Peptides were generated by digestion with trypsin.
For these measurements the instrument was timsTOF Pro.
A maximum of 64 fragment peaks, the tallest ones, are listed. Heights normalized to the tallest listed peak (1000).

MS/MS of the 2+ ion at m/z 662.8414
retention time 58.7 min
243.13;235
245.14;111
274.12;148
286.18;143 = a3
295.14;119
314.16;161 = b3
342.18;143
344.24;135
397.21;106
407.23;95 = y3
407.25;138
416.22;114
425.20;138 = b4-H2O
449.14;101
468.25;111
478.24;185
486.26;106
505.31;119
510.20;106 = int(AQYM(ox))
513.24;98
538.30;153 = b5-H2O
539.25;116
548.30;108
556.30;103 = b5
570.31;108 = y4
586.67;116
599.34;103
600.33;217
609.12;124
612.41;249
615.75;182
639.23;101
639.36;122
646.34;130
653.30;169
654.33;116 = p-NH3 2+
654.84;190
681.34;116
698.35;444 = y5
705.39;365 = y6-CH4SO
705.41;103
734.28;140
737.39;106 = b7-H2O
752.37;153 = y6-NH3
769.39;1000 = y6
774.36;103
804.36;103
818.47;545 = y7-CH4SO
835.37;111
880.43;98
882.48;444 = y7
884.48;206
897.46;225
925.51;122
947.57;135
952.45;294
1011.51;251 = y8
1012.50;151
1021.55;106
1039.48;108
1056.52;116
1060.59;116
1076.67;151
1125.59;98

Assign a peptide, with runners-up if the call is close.
AELELAQYM(ox)LK
Confidence: near certain, 99%

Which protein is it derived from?
Complement component C8 beta chain (LOC116045616, A0A8D0AA01, Sander lucioperca), residues 297 to 307.

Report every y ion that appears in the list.
y3, y4, y5, y6, y7 and y8.

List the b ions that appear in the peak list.
b3 and b5.